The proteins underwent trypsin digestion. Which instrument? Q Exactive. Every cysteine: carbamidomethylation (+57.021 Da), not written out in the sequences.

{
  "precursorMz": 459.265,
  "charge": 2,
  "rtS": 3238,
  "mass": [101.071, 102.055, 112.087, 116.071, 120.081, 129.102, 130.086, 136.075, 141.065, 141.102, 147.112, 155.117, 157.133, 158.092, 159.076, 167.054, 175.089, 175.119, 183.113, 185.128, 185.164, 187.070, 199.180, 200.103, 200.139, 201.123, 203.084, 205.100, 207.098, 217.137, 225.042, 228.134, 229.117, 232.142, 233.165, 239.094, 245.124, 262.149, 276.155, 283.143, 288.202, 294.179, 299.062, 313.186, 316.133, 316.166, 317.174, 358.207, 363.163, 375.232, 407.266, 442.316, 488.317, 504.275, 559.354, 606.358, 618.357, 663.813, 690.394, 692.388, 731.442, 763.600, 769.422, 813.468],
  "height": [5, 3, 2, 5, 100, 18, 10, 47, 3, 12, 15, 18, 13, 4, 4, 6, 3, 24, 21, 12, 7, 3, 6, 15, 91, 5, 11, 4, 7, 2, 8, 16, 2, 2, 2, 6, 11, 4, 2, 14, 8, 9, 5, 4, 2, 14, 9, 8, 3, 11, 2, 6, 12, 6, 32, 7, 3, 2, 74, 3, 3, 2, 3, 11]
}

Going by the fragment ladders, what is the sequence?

The precursor m/z of 459.265 at charge 2+ translates to a neutral mass of 916.515 Da.

The y ladder begins at 19.018 (water plus a proton) and is read from the C-terminus:
y1 175.119: +156.101 = R
y2 262.149: +87.030 = S
y3 375.232: +113.083 = L/I
y4 488.317: +113.085 = L/I
y5 559.354: +71.037 = A
y6 690.394: +131.040 = M
What remains between the final y ion and the whole peptide (MH+)? 227.13 = a gap (could be A + R, or L/I + N, or Q + V, in either order)

Combined: {227.13}MALLSR. These steps give only the mass of each gap. Mass does not tell L from I, so L stands for either.

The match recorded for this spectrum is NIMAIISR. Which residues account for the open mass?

NI accounts for the 227.13 gap (calc. 227.127).
Total: 916.516 Da calculated, 916.515 Da from the precursor.

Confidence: 0.99
Assigned peaks:
200.139,a2
690.394,y6
559.354,y5
175.119,y1
228.134,b2
316.166,int IMA
488.317,y4
245.124,y2-NH3
375.232,y3
358.207,y3-NH3
158.092,y1-NH3
262.149,y2
112.087,imm(R-NH3)